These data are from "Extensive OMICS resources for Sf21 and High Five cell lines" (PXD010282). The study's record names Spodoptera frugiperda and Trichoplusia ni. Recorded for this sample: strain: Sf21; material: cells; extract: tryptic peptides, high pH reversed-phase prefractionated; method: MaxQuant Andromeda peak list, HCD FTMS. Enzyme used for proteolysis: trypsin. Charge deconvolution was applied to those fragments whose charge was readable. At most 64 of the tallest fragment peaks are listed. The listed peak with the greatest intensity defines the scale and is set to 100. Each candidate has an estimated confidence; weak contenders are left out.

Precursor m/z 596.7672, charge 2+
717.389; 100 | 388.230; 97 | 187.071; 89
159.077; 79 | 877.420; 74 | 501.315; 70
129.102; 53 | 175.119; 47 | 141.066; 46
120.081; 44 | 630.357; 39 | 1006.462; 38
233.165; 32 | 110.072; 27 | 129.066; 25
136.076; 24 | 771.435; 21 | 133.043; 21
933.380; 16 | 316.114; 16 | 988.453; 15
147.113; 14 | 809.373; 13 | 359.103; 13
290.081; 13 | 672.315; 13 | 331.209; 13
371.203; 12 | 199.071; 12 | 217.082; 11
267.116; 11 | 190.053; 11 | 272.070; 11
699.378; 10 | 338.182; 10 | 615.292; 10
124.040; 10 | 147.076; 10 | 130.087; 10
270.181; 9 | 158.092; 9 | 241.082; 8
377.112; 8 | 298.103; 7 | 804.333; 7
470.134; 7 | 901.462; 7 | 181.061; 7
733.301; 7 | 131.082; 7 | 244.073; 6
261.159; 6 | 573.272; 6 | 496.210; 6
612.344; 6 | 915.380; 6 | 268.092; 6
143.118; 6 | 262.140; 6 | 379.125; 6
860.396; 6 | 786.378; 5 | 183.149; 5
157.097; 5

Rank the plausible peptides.
GEEC(cam)SEIGGVR [99%]

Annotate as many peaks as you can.
* 129.10 = int. GV-CO
* 133.04 = immonium C(cam)
* 157.10 = int. GV
* 158.09 = y1-NH3
* 159.08 = a2
* 175.12 = y1
* 187.07 = b2
* 199.07 = int. SE-H2O
* 217.08 = int. SE
* 272.07 = int. EC(cam)-H2O
* 290.08 = int. EC(cam)
* 298.10 = b3-H2O
* 316.11 = b3
* 331.21 = y3
* 359.10 = int. EC(cam)S-H2O
* 371.20 = y4-NH3
* 377.11 = int. EC(cam)S
* 388.23 = y4
* 501.32 = y5
* 612.34 = y6-H2O
* 630.36 = y6
* 699.38 = y7-H2O
* 717.39 = y7
* 860.40 = y8-NH3
* 877.42 = y8
* 988.45 = y9-H2O
* 1006.46 = y9